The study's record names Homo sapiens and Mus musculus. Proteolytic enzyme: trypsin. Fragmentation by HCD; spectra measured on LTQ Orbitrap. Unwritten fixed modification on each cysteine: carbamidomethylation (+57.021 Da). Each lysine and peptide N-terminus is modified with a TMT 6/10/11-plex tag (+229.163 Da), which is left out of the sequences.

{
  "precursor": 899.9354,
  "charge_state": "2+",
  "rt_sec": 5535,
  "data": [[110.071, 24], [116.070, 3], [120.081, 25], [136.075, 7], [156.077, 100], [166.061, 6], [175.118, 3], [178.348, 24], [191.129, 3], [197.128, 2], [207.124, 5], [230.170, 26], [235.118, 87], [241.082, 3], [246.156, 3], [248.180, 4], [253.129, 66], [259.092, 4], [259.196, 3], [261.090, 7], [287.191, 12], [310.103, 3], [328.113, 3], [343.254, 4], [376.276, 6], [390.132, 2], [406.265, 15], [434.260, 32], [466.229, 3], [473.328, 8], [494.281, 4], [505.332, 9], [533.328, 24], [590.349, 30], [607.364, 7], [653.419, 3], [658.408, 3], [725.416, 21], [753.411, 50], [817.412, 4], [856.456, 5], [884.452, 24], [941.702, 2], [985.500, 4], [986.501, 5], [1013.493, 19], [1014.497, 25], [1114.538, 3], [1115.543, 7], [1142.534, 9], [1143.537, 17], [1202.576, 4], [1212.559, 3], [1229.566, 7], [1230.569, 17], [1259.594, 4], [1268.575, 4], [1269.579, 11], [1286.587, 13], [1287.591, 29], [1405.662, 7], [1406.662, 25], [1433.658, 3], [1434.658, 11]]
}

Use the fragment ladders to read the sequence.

The precursor at m/z 899.9354, charge 2+, has a neutral mass of 1797.856 Da.

The b series goes from the N-terminus, and its starting value is a proton (1.007):
b1 287.191: +286.184 = G with the terminal +229.16
b2 434.260: +147.069 = F
b3 533.328: +99.068 = V
b4 590.349: +57.021 = G
b5 753.411: +163.062 = Y
b6 884.452: +131.041 = M
b7 1013.493: +129.041 = E
b8 1142.534: +129.041 = E
b9 1229.566: +87.032 = S
b10 1286.587: +57.021 = G
b11 1433.658: +147.071 = F
MH+ - H2O - last b ion: 347.19 = an unassigned stretch

These singly charged ions give only part of the sequence: GFVGYMEESGF(347.19 Da).

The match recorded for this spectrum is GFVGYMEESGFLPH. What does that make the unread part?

Gap 347.19 -> LPH (347.196)
The peptide's calculated mass is 1797.860 Da.

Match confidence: confident, 99%
What each peak is:
m/z 110.07: immonium H
m/z 120.08: immonium F
m/z 136.08: immonium Y
m/z 156.08: y1
m/z 230.17: cleaved tag
m/z 235.12: y2-H2O
m/z 241.08: internal EE-H2O
m/z 253.13: y2
m/z 259.09: internal EE
m/z 259.20: a1
m/z 261.09: internal ME
m/z 287.19: b1
m/z 390.13: internal MEE
m/z 406.27: a2
m/z 434.26: b2
m/z 505.33: a3
m/z 533.33: b3
m/z 590.35: b4
m/z 725.42: a5
m/z 753.41: b5
m/z 856.46: a6
m/z 884.45: b6
m/z 985.50: a7
m/z 1013.49: b7
m/z 1114.54: a8
m/z 1142.53: b8
m/z 1229.57: b9
m/z 1268.58: b10-H2O
m/z 1286.59: b10
m/z 1405.66: a11
m/z 1433.66: b11